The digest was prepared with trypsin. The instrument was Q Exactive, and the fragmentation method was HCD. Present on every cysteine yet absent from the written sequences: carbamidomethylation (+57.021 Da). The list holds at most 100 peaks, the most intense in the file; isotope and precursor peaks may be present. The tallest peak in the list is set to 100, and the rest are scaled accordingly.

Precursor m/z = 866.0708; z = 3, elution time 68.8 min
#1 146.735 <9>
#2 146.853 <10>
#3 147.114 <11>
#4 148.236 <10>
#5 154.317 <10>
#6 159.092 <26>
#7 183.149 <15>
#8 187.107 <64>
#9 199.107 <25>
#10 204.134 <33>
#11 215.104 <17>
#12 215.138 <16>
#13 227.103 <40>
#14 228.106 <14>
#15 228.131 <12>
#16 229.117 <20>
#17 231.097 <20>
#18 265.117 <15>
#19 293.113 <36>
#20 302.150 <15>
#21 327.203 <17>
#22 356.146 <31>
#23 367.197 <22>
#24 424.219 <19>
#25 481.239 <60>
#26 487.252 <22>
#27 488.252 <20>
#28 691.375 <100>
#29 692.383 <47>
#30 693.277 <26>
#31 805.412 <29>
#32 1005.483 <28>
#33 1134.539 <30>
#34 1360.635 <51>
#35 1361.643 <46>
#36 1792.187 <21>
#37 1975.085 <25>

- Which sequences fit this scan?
  DVYEGEVTELTPEEAENPLGGYGK (confidence 99%)

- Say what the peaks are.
  147.114 -> y1, 187.107 -> a2, 199.107 -> internal-TP, 204.134 -> y2, 215.104 -> b2, 215.138 -> internal-LT, 227.103 -> internal-PE, 228.106 -> internal-PE isotope, 229.117 -> internal-EV, 231.097 -> internal-TE, 265.117 -> internal-YE-CO, 293.113 -> internal-YE, 356.146 -> internal-PEE, 367.197 -> y3, 424.219 -> y4, 481.239 -> y5, 488.252 -> internal-PLGGY, 691.375 -> y7, 692.383 -> y7 isotope, 693.277 -> b6, 805.412 -> y8, 1134.539 -> y11, 1360.635 -> y13, 1361.643 -> y13 isotope

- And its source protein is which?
  RuvB-like helicase (MMYC01_201191, A0A175WI33), residues 130 to 153.

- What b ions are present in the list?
  b2 and b6.